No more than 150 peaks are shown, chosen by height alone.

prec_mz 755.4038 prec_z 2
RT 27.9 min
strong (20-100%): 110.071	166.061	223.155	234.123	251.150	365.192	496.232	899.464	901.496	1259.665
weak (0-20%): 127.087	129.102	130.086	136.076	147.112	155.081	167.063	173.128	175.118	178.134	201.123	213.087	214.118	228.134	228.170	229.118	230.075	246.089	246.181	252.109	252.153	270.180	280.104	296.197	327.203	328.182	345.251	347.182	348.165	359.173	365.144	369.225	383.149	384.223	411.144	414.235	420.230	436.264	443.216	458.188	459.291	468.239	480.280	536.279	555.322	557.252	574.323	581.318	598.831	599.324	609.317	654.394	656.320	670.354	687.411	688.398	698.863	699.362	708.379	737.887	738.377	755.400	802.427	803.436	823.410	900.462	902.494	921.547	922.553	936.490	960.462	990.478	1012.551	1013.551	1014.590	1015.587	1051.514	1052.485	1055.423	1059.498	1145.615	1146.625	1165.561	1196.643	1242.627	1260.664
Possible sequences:
* LHNMIVDLDNVVK, 90%
Mods: none; Molecular formula: C66H112N18O20S; Mass error: -6.0 ppm; Intensity explained: 66%; Backbone bonds with an ion: 12 of 12; From protein: MICOS complex subunit MIC60 (IMMT, Q16891); Organism: Homo sapiens; Observed mass: 1508.793 Da; Order not fixed by the main ion series: none
Explained peaks: 147.112 y1, 246.181 y2, 345.251 y3, 459.291 y4, 574.323 y5, 802.427 y7, 901.496 y8, 1014.590 y9, 1145.615 y10, 1259.665 y11, 698.863 y12^2, 251.150 b2, 365.192 b3, 496.232 b4, 609.317 b5, 708.379 b6, 823.410 b7, 936.490 b8, 1051.514 b9, 1165.561 b10, 129.102 y1-18, 130.086 y1-17, 228.170 y2-18, 1242.627 y11-17, 347.182 b3-18, 348.165 b3-17, 223.155 a2, 468.239 a4, 581.318 a5, 755.400 precursor^2, 201.123 int(DL-28), 214.118 int(NV), 229.118 int(DL), 230.075 int(DN), 246.089 int(NM), 252.109 int(HN), 359.173 int(NMI), 383.149 int(HNM), 458.188 int(DLDN), 110.071 immonium H, 252.153 b2+i, 699.362 y12^2+i, 803.436 y7+i, 902.494 y8+i, 1015.587 y9+i, 1146.625 y10+i, 1260.664 y11+i

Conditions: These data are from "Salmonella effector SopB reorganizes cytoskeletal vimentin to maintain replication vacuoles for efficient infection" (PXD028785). The sample was sourced from Homo sapiens. Sample details: material: cell lysate; extract: anti-vimentin immunoprecipitation. Digestion of the proteins employed trypsin. These are HCD spectra acquired on Q Exactive HF.